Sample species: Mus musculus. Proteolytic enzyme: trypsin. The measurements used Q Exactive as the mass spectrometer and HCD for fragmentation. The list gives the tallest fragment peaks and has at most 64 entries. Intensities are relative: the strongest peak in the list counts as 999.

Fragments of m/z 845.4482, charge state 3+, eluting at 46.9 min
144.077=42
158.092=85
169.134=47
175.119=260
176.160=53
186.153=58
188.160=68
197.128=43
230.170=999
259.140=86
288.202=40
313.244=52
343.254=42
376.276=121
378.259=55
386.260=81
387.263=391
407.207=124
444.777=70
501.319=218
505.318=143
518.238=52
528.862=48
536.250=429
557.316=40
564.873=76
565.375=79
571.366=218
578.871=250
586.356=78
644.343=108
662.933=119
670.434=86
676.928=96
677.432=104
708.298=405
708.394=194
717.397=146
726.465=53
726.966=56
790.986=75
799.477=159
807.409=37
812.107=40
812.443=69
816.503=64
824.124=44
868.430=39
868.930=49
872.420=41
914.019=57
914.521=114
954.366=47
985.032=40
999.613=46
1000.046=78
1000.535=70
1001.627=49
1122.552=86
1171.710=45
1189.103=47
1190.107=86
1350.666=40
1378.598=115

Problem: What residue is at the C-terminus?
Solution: Arginine, i.e. R.

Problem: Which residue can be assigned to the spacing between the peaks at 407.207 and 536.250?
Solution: The two peaks differ by 129.043; this matches glutamate (E), residue mass 129.043.

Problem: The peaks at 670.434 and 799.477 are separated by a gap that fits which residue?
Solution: Gap: 129.043 | Match: glutamate (E) | Residue mass: 129.043

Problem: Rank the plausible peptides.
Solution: [TMT6plex]-IK[Succinyl]VEK[TMT6plex]PVVEMDGDEMTR
Confidence: 90%

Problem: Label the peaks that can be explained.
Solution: 175.12 is y1, 407.21 is y3, 536.25 is y4, 708.30 is y6, 954.37 is y8, 1378.60 is y12, 868.43 is y13^2+, 343.25 is b1, 571.37 is b2, 670.43 is b3, 799.48 is b4, 578.87 is b5^2+, 676.93 is b7^2+, 726.47 is b8^2+, 790.99 is b9^2+, 914.02 is b11^2+, 1000.05 is b13^2+, 158.09 is y1-17, 259.14 is y2-17, 518.24 is y4-18, 230.17 is cleaved tag, 677.43 is b7^2+ isotope, 726.97 is b8^2+ isotope, 868.93 is y13^2+ isotope, 914.52 is b11^2+ isotope

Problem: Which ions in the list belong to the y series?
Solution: y1, y3, y4, y6, y8, y12 and y13.